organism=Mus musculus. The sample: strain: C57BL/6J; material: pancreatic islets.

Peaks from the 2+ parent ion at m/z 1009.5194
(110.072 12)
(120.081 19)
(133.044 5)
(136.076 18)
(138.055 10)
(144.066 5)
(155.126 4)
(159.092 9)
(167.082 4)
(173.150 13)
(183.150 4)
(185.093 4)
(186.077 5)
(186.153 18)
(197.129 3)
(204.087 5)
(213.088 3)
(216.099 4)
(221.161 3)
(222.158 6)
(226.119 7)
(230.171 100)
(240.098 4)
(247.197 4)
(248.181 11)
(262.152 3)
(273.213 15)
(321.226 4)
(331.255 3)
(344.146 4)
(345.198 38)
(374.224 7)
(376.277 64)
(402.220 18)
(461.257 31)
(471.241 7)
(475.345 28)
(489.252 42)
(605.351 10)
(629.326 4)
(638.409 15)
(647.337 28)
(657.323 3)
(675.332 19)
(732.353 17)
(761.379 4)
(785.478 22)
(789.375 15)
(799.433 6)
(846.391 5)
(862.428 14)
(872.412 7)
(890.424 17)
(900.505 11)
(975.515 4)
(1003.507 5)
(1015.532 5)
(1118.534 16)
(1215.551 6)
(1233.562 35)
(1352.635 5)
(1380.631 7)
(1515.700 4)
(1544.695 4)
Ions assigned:
y_1: 376.277
y_2: 475.345
y_3: 638.409
y_4: 785.478
y_5: 900.505
y_6: 1015.532
b_1: 345.198
b_2: 402.220
b_3: 489.252
b_4: 675.332
b_5: 732.353
b_6: 789.375
b_7: 890.424
b_8: 1003.507
b_9: 1118.534
b_10: 1233.562
b_11: 1380.631
b_3-H2O: 471.241
b_4-H2O: 657.323
b_7-H2O: 872.412
b_10-H2O: 1215.551
a_2: 374.224
a_3: 461.257
a_4: 647.337
a_6: 761.379
a_7: 862.428
a_8: 975.515
a_11: 1352.635
GGT internal: 216.099
LDD internal: 344.146
imm(F): 120.081
imm(Y): 136.076
imm(W): 159.092
cleaved tag: 230.171
Rank 1: (tmt)-N(deam)GSWGGTLDDFYVK(tmt), 0.99
Modifications: a TMT 6/10/11-plex tag on the N-terminus, deamidation on N1 and a TMT 6/10/11-plex tag on K14
Formula: C87[13C]8H138N18[15N]2O28
Precursor error: +2.2 ppm
Intensity explained: 77%
Bond coverage: 13 of 13
Protein match: Inactive serine protease PAMR1 (Pamr1, Q8BU25)
Position in protein: 96-109
Taxon: Mus musculus
Precursor neutral mass: 2017.024 Da